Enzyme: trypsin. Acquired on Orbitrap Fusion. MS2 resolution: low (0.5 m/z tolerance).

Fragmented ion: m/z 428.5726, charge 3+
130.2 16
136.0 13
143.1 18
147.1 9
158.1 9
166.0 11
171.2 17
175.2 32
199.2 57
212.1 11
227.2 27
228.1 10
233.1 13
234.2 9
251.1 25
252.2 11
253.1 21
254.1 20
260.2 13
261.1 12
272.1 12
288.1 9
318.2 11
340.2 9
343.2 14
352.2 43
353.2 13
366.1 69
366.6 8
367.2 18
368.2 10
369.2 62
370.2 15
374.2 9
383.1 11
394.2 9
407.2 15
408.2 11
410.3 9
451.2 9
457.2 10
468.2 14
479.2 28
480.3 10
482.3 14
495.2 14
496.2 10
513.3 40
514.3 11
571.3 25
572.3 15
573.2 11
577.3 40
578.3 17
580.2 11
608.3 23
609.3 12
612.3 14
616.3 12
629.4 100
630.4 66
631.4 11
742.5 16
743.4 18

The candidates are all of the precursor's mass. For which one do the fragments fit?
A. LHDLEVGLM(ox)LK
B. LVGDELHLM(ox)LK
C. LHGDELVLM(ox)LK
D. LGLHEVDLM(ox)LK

LHDLEVGLM(ox)LK, labeled A.

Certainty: 99%
Fragment annotation: 147.1 = y1; 233.1 = b2-H2O; 251.1 = b2; 260.2 = y2; 366.1 = b3; 407.2 = y3; 479.2 = b4; 480.3 = b4 M+1; 577.3 = y5; 578.3 = y5 M+1; 608.3 = b5; 609.3 = b5 M+1